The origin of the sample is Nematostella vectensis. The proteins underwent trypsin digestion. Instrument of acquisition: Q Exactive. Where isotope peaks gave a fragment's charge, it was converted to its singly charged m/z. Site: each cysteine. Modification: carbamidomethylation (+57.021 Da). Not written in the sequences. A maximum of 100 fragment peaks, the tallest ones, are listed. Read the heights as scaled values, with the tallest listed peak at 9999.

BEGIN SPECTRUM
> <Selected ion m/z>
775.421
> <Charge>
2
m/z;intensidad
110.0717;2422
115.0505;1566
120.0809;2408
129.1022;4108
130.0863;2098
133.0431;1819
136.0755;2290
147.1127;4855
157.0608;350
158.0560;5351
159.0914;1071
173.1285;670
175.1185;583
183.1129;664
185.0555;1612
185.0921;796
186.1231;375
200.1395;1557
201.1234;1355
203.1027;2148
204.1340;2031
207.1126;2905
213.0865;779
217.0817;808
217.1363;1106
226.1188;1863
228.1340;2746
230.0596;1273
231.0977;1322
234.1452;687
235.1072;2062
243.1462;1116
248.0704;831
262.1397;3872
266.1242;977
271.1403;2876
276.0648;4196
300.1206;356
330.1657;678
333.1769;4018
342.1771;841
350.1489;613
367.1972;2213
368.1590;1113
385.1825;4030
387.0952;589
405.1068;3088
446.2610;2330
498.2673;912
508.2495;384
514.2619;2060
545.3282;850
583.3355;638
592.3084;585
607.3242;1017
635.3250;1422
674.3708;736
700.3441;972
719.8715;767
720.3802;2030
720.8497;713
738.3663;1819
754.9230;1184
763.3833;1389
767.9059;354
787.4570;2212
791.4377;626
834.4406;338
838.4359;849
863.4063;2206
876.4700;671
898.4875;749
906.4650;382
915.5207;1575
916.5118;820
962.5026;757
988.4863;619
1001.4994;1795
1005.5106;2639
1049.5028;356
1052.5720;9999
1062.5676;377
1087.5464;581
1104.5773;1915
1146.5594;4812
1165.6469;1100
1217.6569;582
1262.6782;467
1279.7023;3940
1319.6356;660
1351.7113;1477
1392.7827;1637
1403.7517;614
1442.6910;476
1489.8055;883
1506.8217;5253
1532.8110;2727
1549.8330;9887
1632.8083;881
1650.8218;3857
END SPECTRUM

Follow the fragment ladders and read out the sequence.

The precursor is at m/z 775.421, its charge is 2+, and its neutral mass is 1548.827 Da.

For the y series, read from the C-terminus and start from water plus a proton (19.018):
y1 147.1127: +128.0949 = K
y2 262.1397: +115.0270 = D
y3 333.1769: +71.0372 = A
y4 446.2610: +113.0841 = L/I
y5 545.3282: +99.0672 = V
y6 674.3708: +129.0426 = E
y7 787.4570: +113.0862 = L/I
y8 915.5207: +128.0637 = Q
y9 1052.5720: +137.0513 = H
y10 1165.6469: +113.0749 = L/I
y11 1279.7023: +114.0554 = N
y12 1392.7827: +113.0804 = L/I
MH+ minus the last y ion: 157.05 = N with the terminal +43.01

Reading from the N-terminal end, the b series starts at a proton (1.007):
b1 158.0560: +157.0487 = N with the terminal +43.01
b2 271.1403: +113.0843 = L/I
b3 385.1825: +114.0422 = N
b4 498.2673: +113.0848 = L/I
b5 635.3250: +137.0577 = H
b6 763.3833: +128.0583 = Q
b7 876.4700: +113.0867 = L/I
b8 1005.5106: +129.0406 = E
b9 1104.5773: +99.0667 = V
b10 1217.6569: +113.0796 = L/I
Final b -> MH+ less water: 314.17 = a gap consistent with K + W

For the matched peptide, [Carbamyl]-NINIHQLEVLADK, the calculated mass is 1548.826 Da. These steps cannot tell L from I.

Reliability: fairly confident, 90%
Peak assignments: [(110.07, "imm H"), (129.10, "y(1)-H2O"), (130.09, "y(1)-NH3"), (147.11, "y(1)"), (158.06, "b(1)"), (243.15, "a(2)"), (262.14, "y(2)"), (271.14, "b(2)"), (333.18, "y(3)"), (368.16, "b(3)-NH3"), (385.18, "b(3)"), (446.26, "y(4)"), (498.27, "b(4)"), (508.25, "internal-HQLE"), (545.33, "y(5)"), (583.34, "y(10)++"), (635.33, "b(5)"), (674.37, "y(6)"), (763.38, "b(6)"), (787.46, "y(7)"), (876.47, "b(7)"), (898.49, "y(8)-NH3"), (915.52, "y(8)"), (988.49, "b(8)-NH3"), (1005.51, "b(8)"), (1052.57, "y(9)"), (1087.55, "b(9)-NH3"), (1104.58, "b(9)"), (1165.65, "y(10)"), (1217.66, "b(10)"), (1262.68, "y(11)-NH3"), (1279.70, "y(11)"), (1392.78, "y(12)"), (1549.83, "parent")]